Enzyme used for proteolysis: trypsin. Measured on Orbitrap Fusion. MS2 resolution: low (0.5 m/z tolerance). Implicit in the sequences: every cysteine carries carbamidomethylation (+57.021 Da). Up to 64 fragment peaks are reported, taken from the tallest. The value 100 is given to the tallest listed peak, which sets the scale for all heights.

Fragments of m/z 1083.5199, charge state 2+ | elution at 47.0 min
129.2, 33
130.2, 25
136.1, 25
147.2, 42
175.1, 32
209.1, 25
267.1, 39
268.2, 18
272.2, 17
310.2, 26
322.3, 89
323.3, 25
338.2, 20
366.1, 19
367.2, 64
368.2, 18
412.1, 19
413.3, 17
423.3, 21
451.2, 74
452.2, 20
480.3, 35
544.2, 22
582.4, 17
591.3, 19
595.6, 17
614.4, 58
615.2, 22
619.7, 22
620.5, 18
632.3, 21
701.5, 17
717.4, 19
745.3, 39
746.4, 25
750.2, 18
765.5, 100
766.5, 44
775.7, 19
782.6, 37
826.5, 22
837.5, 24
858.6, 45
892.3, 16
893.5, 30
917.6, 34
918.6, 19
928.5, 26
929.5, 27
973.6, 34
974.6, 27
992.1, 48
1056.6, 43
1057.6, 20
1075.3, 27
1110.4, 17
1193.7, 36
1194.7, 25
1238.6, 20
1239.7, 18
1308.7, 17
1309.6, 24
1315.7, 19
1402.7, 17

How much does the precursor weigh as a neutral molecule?
The calculation (m/z − 1.00728) × 2 returns 2165.025 Da.

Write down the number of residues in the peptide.
19 amino acid residues.

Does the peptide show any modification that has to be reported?
The answer is no.

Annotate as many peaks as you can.
y7 765.5, b3 322.3, b4 451.2, y3 367.2, b5 614.4, y15++ 858.6, y7 M+1 766.5, y10 1056.6, y1 147.2, b6 745.3, y11 1193.7, y4 480.3, b8 973.6, y1-H2O 129.2, b8 M+1 974.6, y8 928.5, y2 310.2, y11 M+1 1194.7, Imm-Y 136.1, b6 M+1 746.4, b5 M+1 615.2, a4 423.3, y10 M+1 1057.6, b4 M+1 452.2, b11 1238.6, a6 717.4, y3 M+1 368.2, b11 M+1 1239.7, y12 1308.7, b9 1110.4, b12++ 701.5

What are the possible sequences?
IAHEYMIDHGAYPSTLGYK [secure]

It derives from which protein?
Methionine aminopeptidase (map, I7FJS2), residues 80 to 98.

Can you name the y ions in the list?
y1, y2, y3, y4, y7, y8, y10, y11, y12 and y15.

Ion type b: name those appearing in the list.
b3, b4, b5, b6, b8, b9, b11 and b12.